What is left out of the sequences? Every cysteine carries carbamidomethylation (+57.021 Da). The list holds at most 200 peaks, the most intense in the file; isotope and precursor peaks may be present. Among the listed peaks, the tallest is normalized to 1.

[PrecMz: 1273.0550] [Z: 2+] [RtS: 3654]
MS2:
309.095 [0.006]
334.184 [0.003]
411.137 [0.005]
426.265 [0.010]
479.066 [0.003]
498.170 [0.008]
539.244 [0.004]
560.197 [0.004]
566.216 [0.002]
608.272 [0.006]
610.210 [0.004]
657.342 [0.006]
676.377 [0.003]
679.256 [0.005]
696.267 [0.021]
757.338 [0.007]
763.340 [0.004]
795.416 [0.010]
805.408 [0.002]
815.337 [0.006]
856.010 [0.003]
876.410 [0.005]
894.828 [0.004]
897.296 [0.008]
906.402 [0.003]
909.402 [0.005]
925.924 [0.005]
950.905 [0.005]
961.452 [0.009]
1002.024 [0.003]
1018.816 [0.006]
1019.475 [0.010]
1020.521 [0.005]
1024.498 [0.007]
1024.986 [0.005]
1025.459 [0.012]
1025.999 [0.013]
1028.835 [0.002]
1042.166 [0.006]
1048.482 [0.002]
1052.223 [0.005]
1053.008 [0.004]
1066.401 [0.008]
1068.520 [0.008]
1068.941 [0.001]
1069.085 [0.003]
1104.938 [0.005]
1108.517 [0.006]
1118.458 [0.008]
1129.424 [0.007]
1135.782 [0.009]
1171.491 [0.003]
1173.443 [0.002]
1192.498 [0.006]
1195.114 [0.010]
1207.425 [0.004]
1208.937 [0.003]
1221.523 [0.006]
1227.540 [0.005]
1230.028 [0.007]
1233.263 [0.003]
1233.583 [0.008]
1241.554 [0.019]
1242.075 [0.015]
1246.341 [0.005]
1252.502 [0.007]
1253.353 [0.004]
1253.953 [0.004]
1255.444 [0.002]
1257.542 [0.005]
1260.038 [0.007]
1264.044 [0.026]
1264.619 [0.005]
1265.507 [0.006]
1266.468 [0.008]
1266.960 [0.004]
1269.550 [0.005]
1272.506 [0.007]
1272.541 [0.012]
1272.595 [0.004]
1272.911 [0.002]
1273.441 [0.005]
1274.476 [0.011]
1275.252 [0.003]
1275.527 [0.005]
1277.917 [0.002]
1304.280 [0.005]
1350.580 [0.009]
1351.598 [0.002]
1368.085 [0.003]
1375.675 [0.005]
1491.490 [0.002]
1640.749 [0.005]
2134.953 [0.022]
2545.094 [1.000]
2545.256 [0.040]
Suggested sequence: SCYSPTPLLSEDTCENM(ox)LQGAR [60%]
Marked peaks:
- parent, 2545.094
- parent-H2O^2, 1264.044
- y19, 2134.953
- b6, 696.267
- b9, 1019.475
- b12, 1350.580
- b4, 498.170
- b3, 411.137
- b8, 906.402
- y7, 805.408

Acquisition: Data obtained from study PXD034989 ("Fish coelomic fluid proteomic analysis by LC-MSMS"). The digest was prepared with trypsin. The instrument used was timsTOF Pro.